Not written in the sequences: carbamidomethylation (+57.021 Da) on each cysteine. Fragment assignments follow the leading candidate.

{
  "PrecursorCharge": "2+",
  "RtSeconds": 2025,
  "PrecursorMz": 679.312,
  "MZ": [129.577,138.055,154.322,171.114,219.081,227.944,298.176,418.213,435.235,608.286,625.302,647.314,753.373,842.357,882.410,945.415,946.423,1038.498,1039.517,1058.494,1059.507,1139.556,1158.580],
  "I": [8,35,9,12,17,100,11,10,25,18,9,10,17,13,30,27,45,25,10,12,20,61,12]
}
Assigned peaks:
y3 435.24
y4 625.30
y5 753.37
y6 882.41
y8 1038.50
y9 1139.56
b2 219.08
y3-NH3 418.21
y4-NH3 608.29
p-CH4SO++ 647.31
Proposed sequence: AM(+15.99)TGVEQW(+3.99)PYR
Estimated confidence: 90%
Other contenders: none
Chemical formula: C59H88N16O19S | Calculated mass: 1356.6132 Da | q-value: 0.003 | Neutral mass: 1356.609 Da | Order not fixed by the main ion series: A1-M2, G4-V5, P9-R11

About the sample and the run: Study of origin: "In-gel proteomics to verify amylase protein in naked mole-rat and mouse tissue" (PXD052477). The study's record names Mus musculus and Heterocephalus glaber. Recorded for this sample: extract: in-gel tryptic digest. Digestion enzyme: trypsin. For these measurements the instrument was Orbitrap Exploris 480 and fragmentation was done by HCD.